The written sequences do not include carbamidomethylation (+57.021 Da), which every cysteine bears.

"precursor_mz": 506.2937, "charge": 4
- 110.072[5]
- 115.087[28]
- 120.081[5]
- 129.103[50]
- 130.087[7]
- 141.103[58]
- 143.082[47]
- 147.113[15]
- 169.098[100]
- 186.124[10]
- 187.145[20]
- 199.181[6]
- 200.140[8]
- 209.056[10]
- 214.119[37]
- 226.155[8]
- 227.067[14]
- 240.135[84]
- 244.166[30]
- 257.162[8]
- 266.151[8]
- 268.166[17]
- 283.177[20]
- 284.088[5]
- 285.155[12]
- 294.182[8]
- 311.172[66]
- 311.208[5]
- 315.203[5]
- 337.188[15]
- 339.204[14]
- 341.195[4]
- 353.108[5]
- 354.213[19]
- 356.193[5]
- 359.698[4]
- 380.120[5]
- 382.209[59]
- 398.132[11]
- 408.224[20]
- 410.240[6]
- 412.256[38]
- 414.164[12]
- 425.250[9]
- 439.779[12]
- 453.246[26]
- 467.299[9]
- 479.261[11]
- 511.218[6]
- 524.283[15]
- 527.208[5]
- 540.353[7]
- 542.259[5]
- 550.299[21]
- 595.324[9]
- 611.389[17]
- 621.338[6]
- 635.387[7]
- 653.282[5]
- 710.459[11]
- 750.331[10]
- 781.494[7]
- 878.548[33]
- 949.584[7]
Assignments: y(1) +K 147.113, y(2) +P 244.166, y(3) +A 315.203, y(4) +P 412.256, y(5) +K 540.353, y(6) +A 611.389, y(7) +V 710.459, y(8) +A 781.494, y(9) +P 878.548, y(9)^2 439.779, y(10) +A 949.584, b(2) +AA 143.082, b(3) +A 214.119, b(4) +P 311.172, b(5) +A 382.209, b(6) +A 453.246, b(7) +A 524.283, b(8) +A 595.324, y(1)-H2O 129.103, y(1)-NH3 130.087, y(2)-H2O 226.155, a(2) 115.087, a(3) 186.124, a(4) 283.177, a(5) 354.213, a(6) 425.250, AP-CO internal 141.103, AP internal 169.098, AK internal 200.140, AAP internal 240.135, PAP internal 266.151, PAV internal 268.166, AAAA internal 285.155, APAP internal 337.188, APAV internal 339.204, PAPAA internal 408.224, PAVAK internal 467.299, PAAAAP internal 479.261
Peptide call: AAAPAAAAPAPAAAAPAVAKPAPK
Conf.: 0.99
Also possible: none close
Calculated mass: 2021.1422 Da | Error: +1.7 ppm | Explained intensity: 82% | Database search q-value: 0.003 | Source protein: Large ribosomal subunit protein eL22 (RpL22, P50887) | Location: 138-161 | Taxon: Drosophila melanogaster | Order not shown by the fragments: P9-A14

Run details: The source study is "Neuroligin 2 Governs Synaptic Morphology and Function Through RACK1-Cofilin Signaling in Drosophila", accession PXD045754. The specimen is from Drosophila melanogaster. The study asks how Drosophila Neuroligin 2 (DNlg2) controls F-actin assembly at the neuromuscular junction. Mass spectrometry was used to find DNlg2-interacting proteins. One experiment used GFP-Trap pull-down of EGFP-tagged DNlg2 against a GFP-only control. The other used GST pull-downs of the extracellular and intracellular DNlg2 fragments incubated with adult fly head lysate. Conditions of this sample: extract: affinity pull-down. Proteolysis: trypsin. Mass spectrometer Q Exactive, fragmentation HCD.